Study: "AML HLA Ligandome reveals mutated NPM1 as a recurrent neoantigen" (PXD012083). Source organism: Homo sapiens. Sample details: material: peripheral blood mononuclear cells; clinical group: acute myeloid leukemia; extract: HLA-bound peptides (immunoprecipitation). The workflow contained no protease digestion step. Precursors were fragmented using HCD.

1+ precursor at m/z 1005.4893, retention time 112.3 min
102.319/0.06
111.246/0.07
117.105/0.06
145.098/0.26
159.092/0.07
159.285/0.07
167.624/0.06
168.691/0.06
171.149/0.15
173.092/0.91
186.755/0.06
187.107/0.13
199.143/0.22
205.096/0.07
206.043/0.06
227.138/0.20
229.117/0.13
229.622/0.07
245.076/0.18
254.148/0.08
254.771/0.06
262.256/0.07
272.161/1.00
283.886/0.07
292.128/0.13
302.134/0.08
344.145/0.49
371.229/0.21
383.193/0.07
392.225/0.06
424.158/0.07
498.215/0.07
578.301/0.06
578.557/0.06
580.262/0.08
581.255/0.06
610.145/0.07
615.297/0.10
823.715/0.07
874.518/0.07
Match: TAVVEDVSW
Posterior probability: 99%
Theoretical neutral mass: 1004.4815 Da
Share of listed intensity explained: 70%
Cleavages seen: 6 of 8
Organism: Homo sapiens
Neutral mass: 1004.482 Da
Residues whose order the peaks leave open: T1-A2, E5-D6
Assignments:
102.319/0.06 ?
111.246/0.07 ?
117.105/0.06 ?
145.098/0.26 a2
159.092/0.07 immonium W
159.285/0.07 ?
167.624/0.06 ?
168.691/0.06 ?
171.149/0.15 int(VV-CO)
173.092/0.91 b2
186.755/0.06 ?
187.107/0.13 int(VS)
199.143/0.22 int(VV)
205.096/0.07 y1
206.043/0.06 ?
227.138/0.20 ?
229.117/0.13 int(VE)
229.622/0.07 ?
245.076/0.18 int(ED)
254.148/0.08 ?
254.771/0.06 ?
262.256/0.07 ?
272.161/1.00 b3
283.886/0.07 ?
292.128/0.13 y2
302.134/0.08 int(DVS)
344.145/0.49 int(VED)
371.229/0.21 b4
383.193/0.07 ?
392.225/0.06 ?
424.158/0.07 ?
498.215/0.07 ?
578.301/0.06 ?
578.557/0.06 ?
580.262/0.08 ?
581.255/0.06 ?
610.145/0.07 ?
615.297/0.10 b6
823.715/0.07 ?
874.518/0.07 ?